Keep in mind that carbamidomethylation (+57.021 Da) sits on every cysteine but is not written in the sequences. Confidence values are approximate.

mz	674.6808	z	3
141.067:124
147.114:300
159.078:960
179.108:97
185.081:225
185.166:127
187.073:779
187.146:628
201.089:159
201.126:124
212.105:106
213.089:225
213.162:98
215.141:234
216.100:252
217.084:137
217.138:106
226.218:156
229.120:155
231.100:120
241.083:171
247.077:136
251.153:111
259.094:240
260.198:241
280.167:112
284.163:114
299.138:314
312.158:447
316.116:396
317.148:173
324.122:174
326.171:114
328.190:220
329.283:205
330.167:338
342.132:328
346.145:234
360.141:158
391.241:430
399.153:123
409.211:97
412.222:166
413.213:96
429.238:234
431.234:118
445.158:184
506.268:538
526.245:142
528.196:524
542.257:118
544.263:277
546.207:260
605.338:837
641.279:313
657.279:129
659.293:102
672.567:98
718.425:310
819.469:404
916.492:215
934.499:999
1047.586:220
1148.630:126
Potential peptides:
1. DAEETISQTIDTIVDMIK, confident, 99%
PTMs: none | Chemical formula: C85H144N20O34S | Intensity explained: 82% | Cleavages seen: 15 of 17 | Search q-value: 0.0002 | Protein match: Collagen alpha-1(VI) chain (Col6a1, D3ZUL3) | Organism: Rattus norvegicus
What each peak is:
141.067:124 none
147.114:300 y1
159.078:960 a2
179.108:97 none
185.081:225 none
185.166:127 internal IV-CO
187.073:779 b2
187.146:628 internal TI-CO
201.089:159 internal AE
201.126:124 internal IS
212.105:106 none
213.089:225 internal ET-H2O
213.162:98 internal IV
215.141:234 internal TI
216.100:252 internal SQ
217.084:137 internal DT
217.138:106 none
226.218:156 none
229.120:155 internal ID
231.100:120 internal ET
241.083:171 internal EE-H2O
247.077:136 internal DM
251.153:111 none
259.094:240 internal EE
260.198:241 y2
280.167:112 none
284.163:114 none
299.138:314 internal SQT-H2O
312.158:447 internal TID-H2O
316.116:396 b3
317.148:173 internal SQT
324.122:174 none
326.171:114 none
328.190:220 internal IVD
329.283:205 none
330.167:338 internal TID
342.132:328 internal EET-H2O
346.145:234 internal VDM
360.141:158 internal EET
391.241:430 y3
399.153:123 none
409.211:97 none
412.222:166 none
413.213:96 none
429.238:234 internal DTIV
431.234:118 none
445.158:184 b4
506.268:538 y4
526.245:142 none
528.196:524 b5-H2O
542.257:118 none
544.263:277 none
546.207:260 b5
605.338:837 y5
641.279:313 b6-H2O
657.279:129 none
659.293:102 b6
672.567:98 none
718.425:310 y6
819.469:404 y7
916.492:215 y8-H2O
934.499:999 y8
1047.586:220 y9
1148.630:126 y10

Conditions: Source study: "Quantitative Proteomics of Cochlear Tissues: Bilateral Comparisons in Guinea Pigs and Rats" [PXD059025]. Species in the dataset: Rattus norvegicus and Cavia porcellus. Sample conditions: run type: fraction series; material: cochlea (whole tissue); health: healthy; extract: SDS-PAGE in-gel trypsin digest; fraction: gel slice 2. The proteins were cleaved with trypsin. Which instrument and fragmentation? Q Exactive and HCD.